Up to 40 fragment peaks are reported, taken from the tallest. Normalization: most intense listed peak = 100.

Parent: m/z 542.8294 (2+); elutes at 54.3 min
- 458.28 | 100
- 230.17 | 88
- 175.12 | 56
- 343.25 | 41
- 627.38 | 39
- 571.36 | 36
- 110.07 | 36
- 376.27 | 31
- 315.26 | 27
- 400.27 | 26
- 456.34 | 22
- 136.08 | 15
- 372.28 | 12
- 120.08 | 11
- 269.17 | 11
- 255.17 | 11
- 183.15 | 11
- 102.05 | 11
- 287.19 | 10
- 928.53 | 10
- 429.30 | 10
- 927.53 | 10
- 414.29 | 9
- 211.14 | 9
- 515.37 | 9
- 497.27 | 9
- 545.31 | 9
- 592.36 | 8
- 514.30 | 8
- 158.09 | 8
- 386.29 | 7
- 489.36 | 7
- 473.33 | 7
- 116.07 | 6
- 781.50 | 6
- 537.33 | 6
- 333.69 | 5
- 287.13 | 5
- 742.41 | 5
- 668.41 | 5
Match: (tmt)-LDLPIER
Reliability: favoured, 75%
Could also be: (tmt)-IDIPLER [outside chance, 25%]
Observed mass: 1083.644 Da
What each peak is, taking the likeliest candidate:
- 458.28 | 100 b2
- 230.17 | 88 tag ion
- 175.12 | 56 y1
- 343.25 | 41 b1
- 627.38 | 39 y5
- 571.36 | 36 b3
- 110.07 | 36 ?
- 376.27 | 31 ?
- 315.26 | 27 a1
- 400.27 | 26 ?
- 456.34 | 22 ?
- 136.08 | 15 ?
- 372.28 | 12 ?
- 120.08 | 11 ?
- 269.17 | 11 ?
- 255.17 | 11 ?
- 183.15 | 11 LP-28 internal
- 102.05 | 11 E immonium
- 287.19 | 10 ?
- 928.53 | 10 ?
- 429.30 | 10 ?
- 927.53 | 10 ?
- 414.29 | 9 ?
- 211.14 | 9 LP internal
- 515.37 | 9 ?
- 497.27 | 9 y4-17
- 545.31 | 9 ?
- 592.36 | 8 ?
- 514.30 | 8 y4
- 158.09 | 8 y1-17
- 386.29 | 7 ?
- 489.36 | 7 ?
- 473.33 | 7 ?
- 116.07 | 6 ?
- 781.50 | 6 b5
- 537.33 | 6 ?
- 333.69 | 5 ?
- 287.13 | 5 y2-17
- 742.41 | 5 y6
- 668.41 | 5 b4

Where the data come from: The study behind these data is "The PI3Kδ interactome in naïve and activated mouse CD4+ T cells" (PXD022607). Sampled organism(s): Mus musculus. Recorded for this sample: material: CD4+ T cell blasts; extract: streptavidin affinity purification; mixed: p110δ-AviTag vs control pull-down, unstimulated vs TCR-stimulated. The protein sample was treated with trypsin for digestion. Spectra were acquired by HCD fragmentation; the instrument was Q Exactive Plus.